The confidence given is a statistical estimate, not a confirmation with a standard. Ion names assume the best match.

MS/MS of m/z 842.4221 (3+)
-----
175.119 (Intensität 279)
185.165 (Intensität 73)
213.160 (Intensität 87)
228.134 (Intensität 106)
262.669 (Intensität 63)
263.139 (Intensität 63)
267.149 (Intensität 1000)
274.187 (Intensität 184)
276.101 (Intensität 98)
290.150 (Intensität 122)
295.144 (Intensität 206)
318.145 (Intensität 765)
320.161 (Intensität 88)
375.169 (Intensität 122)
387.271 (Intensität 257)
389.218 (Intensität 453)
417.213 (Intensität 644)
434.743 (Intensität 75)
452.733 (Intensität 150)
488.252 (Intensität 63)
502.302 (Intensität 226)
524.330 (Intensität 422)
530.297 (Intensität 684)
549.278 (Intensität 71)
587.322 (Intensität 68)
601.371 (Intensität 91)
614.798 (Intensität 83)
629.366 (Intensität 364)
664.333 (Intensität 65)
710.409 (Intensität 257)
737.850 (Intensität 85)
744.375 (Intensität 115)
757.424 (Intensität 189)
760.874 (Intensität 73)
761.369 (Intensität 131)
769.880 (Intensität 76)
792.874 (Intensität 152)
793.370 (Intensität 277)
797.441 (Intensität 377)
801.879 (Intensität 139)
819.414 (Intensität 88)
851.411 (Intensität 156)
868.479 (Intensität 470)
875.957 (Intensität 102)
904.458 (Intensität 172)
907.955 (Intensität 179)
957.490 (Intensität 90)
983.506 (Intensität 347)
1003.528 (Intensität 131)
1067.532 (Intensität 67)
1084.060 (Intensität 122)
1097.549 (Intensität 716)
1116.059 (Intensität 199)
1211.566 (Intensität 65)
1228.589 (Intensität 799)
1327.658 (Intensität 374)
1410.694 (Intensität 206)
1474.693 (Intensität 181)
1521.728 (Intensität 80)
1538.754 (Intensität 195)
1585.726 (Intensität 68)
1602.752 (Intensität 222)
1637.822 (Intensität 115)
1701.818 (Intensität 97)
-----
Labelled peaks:
175.119 → y1 +R
274.187 → y2 +V
387.271 → y3 +L
524.330 → y4 +H
262.669 → y4++
710.409 → y5 +W
797.441 → y6 +S
868.479 → y7 +A
434.743 → y7++
983.506 → y8 +D
1097.549 → y9 +N
549.278 → y9++
1228.589 → y10 +M
614.798 → y10++
1327.658 → y11 +V
664.333 → y11++
1474.693 → y12 +M(ox)
737.850 → y12++
1602.752 → y13 +Q
801.879 → y13++
1701.818 → y14 +V
851.411 → y14++
907.955 → y15++ +L
957.490 → y16++ +V
1067.532 → y18++ +GY
1116.059 → y19++ +P
744.375 → y19+++
295.144 → b2 +FF
1211.566 → y10-NH3
1538.754 → y13-CH4SO
1585.726 → y13-NH3
769.880 → y13-CH4SO++
792.874 → y13-H2O++
793.370 → y13-NH3++
1637.822 → y14-CH4SO
819.414 → y14-CH4SO++
875.957 → y15-CH4SO++
1084.060 → y19-CH4SO++
1410.694 → b12-H2O
267.149 → a2
185.165 → int. VL-CO
213.160 → int. VL
228.134 → int. VQ
263.139 → int. YV
276.101 → int. QM(ox)
318.145 → int. PGY
320.161 → int. GYV
375.169 → int. VQM(ox)
417.213 → int. PGYV
488.252 → int. LVQM(ox)
530.297 → int. PGYVL
629.366 → int. PGYVLV
ID: FFPGYVLVQM(ox)VMNDASWHLVR
Confidence: 0.99
Chemical formula: C118H173N29O29S2; Precursor mass error: +1.9 ppm; Bond coverage: 18 of 20; Measured neutral mass: 2524.244 Da

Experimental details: Protein digestion was performed with trypsin. Spectra were recorded on Q Exactive HF using HCD fragmentation.